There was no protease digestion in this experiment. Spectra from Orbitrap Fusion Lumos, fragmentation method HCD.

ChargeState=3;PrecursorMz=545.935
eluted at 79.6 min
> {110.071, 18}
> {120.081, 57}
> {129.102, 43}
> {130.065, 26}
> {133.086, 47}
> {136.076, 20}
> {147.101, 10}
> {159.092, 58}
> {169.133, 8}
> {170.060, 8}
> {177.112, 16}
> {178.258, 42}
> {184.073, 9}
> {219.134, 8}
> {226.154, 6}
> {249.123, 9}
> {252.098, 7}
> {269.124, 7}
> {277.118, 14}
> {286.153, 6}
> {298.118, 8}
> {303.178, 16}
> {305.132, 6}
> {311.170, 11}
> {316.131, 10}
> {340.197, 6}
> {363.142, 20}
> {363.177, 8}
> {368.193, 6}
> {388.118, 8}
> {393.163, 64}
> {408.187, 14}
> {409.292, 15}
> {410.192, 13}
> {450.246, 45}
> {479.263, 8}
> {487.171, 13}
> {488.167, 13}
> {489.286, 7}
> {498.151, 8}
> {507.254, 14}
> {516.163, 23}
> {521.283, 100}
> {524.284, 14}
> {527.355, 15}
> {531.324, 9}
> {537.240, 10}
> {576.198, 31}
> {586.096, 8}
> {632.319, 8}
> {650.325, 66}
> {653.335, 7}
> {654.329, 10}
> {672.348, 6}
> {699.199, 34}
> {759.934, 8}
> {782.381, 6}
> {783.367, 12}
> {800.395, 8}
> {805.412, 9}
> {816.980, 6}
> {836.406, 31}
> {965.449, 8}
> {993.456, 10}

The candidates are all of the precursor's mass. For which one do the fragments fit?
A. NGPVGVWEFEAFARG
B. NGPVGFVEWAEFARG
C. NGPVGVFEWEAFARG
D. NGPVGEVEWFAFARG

C fits best. Matched b and y ions: 7 for A, 8 for B, 10 for C and 7 for D.

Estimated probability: 0.99
Fragment matches:
- y3, 303.178
- y4, 450.246
- y5, 521.283
- y6, 650.325
- y7, 836.406
- y8, 965.449
- b3, 269.124
- b4, 368.193
- b6, 524.284
- b8, 800.395
- y3-NH3, 286.153
- y6-H2O, 632.319
- y7-NH3(2+), 410.192
- b3-NH3, 252.098
- b5-NH3, 408.187
- b6-NH3, 507.254
- b7-H2O, 653.335
- b7-NH3, 654.329
- b8-H2O, 782.381
- b8-NH3, 783.367
- a4, 340.197
- FE-CO internal, 249.123
- FE internal, 277.118
- EW-H2O internal, 298.118
- GPVG internal, 311.170
- EW internal, 316.131
- F immonium, 120.081
- W immonium, 159.092